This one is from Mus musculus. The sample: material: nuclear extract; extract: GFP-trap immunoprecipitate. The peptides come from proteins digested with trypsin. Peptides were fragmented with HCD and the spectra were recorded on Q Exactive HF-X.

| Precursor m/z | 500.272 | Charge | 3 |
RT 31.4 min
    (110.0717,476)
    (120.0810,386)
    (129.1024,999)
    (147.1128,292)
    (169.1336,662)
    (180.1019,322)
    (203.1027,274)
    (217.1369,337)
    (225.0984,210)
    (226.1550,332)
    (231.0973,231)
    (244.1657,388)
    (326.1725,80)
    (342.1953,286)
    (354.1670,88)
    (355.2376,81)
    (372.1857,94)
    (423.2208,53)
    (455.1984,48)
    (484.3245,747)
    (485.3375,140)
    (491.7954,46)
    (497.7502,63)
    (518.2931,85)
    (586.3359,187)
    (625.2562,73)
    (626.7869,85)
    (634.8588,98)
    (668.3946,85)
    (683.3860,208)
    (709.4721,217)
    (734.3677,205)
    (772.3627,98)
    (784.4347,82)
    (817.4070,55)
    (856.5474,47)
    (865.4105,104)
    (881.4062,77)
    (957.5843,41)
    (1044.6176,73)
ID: TESHSTFPKPVLR - 99%
Mods: none
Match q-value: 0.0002
Residues whose order the peaks leave open: T1-E2, S3-H4, P8-K9, P10-R13
Labelled peaks:
| m/z | ion |
|---|---|
| 110.0717 | imm(H) |
| 120.0810 | imm(F) |
| 203.1027 | a2 |
| 231.0973 | b2 |
| 355.2376 | y6++ |
| 484.3245 | y4 |
| 625.2562 | b6-H2O |
| 634.8588 | y11++ |
| 709.4721 | y6 |
| 856.5474 | y7 |
| 957.5843 | y8 |
| 1044.6176 | y9 |